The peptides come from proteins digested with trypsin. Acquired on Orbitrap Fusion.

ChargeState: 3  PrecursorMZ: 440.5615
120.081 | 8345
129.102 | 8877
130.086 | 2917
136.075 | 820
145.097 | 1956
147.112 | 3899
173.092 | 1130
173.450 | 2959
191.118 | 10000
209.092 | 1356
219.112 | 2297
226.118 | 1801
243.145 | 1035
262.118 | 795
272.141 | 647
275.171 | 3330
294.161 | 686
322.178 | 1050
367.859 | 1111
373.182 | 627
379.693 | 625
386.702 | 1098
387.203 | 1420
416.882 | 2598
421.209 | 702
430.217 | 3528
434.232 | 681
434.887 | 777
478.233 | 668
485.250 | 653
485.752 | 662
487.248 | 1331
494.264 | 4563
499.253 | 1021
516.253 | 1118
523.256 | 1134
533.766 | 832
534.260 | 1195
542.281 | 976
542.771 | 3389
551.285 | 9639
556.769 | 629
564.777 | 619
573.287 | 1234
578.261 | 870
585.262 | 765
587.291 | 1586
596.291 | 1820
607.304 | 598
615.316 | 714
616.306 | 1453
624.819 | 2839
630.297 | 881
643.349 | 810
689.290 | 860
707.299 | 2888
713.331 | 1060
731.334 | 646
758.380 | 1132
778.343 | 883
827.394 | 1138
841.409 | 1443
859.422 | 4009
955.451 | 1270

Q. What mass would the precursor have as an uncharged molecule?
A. Computed: 1318.663 Da. Method: (m/z − 1.00728) × 3.

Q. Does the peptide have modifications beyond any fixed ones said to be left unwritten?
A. Negative.

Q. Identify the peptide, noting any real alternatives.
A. AFNKTDRPDGAK
Confidence: confident

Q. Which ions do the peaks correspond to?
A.
120.081 F immonium
129.102 y(1)-H2O
130.086 y(1)-NH3
147.112 y(1)
191.118 a(2)
219.112 b(2)
243.145 internal-NK
262.118 internal-FN
275.171 y(3)
322.178 y(6)++
367.859 y(10)+++
373.182 internal-TDR
379.693 y(7)++
416.882 y(11)+++
421.209 y(8)-H2O++
430.217 y(8)++
434.887 parent-NH3+++
485.752 y(9)-NH3++
487.248 y(5)
494.264 y(9)++
523.256 b(9)++
542.281 y(10)-H2O++
551.285 y(10)++
616.306 y(11)-NH3++
624.819 y(11)++
643.349 y(6)
758.380 y(7)
841.409 y(8)-H2O
859.422 y(8)